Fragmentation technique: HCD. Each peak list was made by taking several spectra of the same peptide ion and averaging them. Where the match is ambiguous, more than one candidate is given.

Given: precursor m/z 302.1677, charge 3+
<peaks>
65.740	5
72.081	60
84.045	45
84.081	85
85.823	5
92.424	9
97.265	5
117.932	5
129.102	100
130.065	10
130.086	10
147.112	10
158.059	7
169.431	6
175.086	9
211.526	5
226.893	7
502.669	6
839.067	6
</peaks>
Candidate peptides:
1) EAKVQW(ox)K	low
Fragment annotation: 72.081: imm V, 84.045: imm E-H2O, 84.081: imm K-NH3, 129.102: y(1)-H2O, 130.086: y(1)-NH3, 147.112: y(1)